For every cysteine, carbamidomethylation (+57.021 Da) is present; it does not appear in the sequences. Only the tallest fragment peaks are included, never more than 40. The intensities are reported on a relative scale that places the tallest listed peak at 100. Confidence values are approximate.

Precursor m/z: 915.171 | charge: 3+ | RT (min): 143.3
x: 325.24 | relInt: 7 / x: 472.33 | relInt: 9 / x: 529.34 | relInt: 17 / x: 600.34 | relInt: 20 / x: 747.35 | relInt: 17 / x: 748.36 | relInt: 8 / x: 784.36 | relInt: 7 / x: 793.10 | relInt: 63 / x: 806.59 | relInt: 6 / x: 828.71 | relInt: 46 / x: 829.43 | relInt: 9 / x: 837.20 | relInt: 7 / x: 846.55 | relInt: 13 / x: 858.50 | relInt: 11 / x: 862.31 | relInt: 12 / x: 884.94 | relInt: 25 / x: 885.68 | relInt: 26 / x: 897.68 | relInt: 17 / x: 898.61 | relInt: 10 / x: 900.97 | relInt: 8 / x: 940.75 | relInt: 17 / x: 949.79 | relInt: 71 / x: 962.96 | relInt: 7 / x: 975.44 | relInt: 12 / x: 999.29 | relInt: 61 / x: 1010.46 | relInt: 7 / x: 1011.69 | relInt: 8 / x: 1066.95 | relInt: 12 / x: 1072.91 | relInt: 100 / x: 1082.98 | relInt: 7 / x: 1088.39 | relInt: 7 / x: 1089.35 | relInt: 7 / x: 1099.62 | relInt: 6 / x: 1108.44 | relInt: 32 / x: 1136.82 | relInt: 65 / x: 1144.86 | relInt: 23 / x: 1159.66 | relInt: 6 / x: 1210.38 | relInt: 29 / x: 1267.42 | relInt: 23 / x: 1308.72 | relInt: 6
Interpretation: [Delta:H(2)C(2)]-LANFGAFVEIAPGVQGLVHISEIAHK
Probability correct: 40%
Measured neutral mass: 2742.491 Da
Fragment matches:
y20 2+	1072.91
y18 2+	949.79
y22 2+	1136.82
y15 2+	793.10
y19 2+	999.29
y16 2+	828.71
y21 2+	1108.44
y23 2+	1210.38
y17 2+	884.94
y24 2+	1267.42
b6	600.34
b7	747.35
y18-H2O 2+	940.75
b5	529.34
b8	846.55
b9	975.44
b4	472.33
b8-NH3	829.43
b7 isotope	748.36
b3	325.24
b11	1159.66

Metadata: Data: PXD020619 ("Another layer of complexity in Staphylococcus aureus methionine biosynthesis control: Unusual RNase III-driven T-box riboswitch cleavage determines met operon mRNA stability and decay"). Sample source (organism): Staphylococcus aureus subsp. aureus str. Newman. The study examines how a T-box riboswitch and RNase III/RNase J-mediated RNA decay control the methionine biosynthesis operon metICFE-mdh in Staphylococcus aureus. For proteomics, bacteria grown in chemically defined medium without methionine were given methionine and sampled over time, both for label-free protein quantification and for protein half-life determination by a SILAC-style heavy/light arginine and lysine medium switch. Peptides were generated by digestion with trypsin. The data were collected using CID fragmentation. Low-resolution MS/MS; allow 0.5 m/z on fragment masses.